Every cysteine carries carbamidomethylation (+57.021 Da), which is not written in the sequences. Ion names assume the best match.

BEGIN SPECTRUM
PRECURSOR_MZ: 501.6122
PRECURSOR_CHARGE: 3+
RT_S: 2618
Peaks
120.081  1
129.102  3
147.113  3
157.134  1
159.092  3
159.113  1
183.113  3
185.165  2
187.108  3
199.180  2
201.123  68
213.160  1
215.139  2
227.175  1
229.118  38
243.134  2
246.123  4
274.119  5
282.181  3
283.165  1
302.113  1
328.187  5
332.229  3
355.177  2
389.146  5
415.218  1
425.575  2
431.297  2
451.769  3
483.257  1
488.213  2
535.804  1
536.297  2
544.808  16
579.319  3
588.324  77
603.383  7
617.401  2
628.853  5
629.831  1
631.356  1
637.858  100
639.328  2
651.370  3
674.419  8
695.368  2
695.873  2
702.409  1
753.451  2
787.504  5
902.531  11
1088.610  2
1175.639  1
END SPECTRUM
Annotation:
ion	m/z
y(1)+	147.113
y(3)+	332.229
y(4)+	431.297
y(6)+	603.383
y(7)+	674.419
y(8)+	787.504
y(9)+	902.531
y(9)++	451.769
y(10)+	1088.610
y(10)++	544.808
y(11)+	1175.639
y(11)++	588.324
y(12)++	637.858
y(12)+++	425.575
b(2)+	229.118
b(3)+	328.187
b(4)+	415.218
y(1)-H2O+	129.102
y(10)-H2O++	535.804
y(10)-NH3++	536.297
y(11)-H2O++	579.319
y(12)-H2O++	628.853
a(2)+	201.123
int VS-CO	159.113
int LV-CO	185.165
int VS	187.108
int LV	213.160
int SW-CO	246.123
int SW	274.119
int WD	302.113
int SWD	389.146
int VSWD	488.213
immonium W	159.092
Rank 1: DLVSWDLATAVGKK
Reliability: very high
PTMs: none
Formula: C68H111N17O21
Error: +0.5 ppm
Explained intensity: 92%
Observed mass: 1501.815 Da

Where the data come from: Recorded for this sample: run type: standard. The fragmentation method was HCD. Origin: chemical peptide synthesis.